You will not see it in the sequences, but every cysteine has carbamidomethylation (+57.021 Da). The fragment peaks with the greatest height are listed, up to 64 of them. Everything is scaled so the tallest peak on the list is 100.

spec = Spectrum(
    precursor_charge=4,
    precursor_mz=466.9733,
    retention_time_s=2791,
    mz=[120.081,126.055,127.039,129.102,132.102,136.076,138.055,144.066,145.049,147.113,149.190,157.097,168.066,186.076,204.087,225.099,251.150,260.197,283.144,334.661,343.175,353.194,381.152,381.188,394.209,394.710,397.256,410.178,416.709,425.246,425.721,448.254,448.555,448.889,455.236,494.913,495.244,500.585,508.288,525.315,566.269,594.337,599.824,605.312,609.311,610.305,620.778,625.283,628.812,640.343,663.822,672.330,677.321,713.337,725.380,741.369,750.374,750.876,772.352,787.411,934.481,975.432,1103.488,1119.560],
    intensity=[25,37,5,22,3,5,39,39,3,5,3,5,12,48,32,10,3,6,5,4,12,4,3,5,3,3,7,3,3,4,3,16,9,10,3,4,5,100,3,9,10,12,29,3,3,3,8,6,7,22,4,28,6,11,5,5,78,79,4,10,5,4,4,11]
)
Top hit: GVS[Glycan:O-HexNAc1Hex1]HGQFFDQHLK (highly likely, 90%)
Mods: O-linked sugar of composition HexNAc1Hex1 on S3
Monoisotopic mass: 1863.8639 Da
Cleavages seen: 10 of 12
Protein's organism: Homo sapiens
Neutral mass: 1863.864 Da
Order not fixed by the main ion series: G1-V2, G5-Q6
Identified fragments:
imm F: 120.081
a2: 129.102
HexNAc fragment oxonium: 138.055
HexNAc fragment oxonium: 144.066
y1: 147.113
b2: 157.097
HexNAc-2H2O oxonium: 168.066
HexNAc-H2O oxonium: 186.076
HexNAc oxonium: 204.087
internal SH: 225.099
internal HL: 251.150
y2: 260.197
a4: 353.194
internal DQH: 381.152
b4: 381.188
y6(2+): 394.209
y3: 397.256
internal SHGQ: 410.178
y11(3+): 448.555
y11(3+) isotope: 448.889
Y0(3+): 500.585
y4-NH3: 508.288
y4: 525.315
b6: 566.269
b11(2+): 620.778
y10(2+): 628.812
y5: 640.343
y11-NH3(2+): 663.822
y11(2+): 672.330
b12(2+): 677.321
b7: 713.337
Y0(2+): 750.374
Y0(2+) isotope: 750.876
y6: 787.411
y7: 934.481
b9: 975.432
b10: 1103.488
y9: 1119.560

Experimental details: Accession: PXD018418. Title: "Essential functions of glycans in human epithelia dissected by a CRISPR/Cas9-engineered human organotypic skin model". Taxonomy: Homo sapiens. Experimental condition: run type: fraction series; strain: N/TERT-1 keratinocytes; material: cells; medium: Keratinocyte Serum-free Medium; extract: Jacalin LWAC O-GalNAc glycopeptide enrichment after neuraminidase; fraction: high pH fraction 3. Enzyme used for proteolysis: trypsin. Which instrument? Orbitrap Fusion Lumos.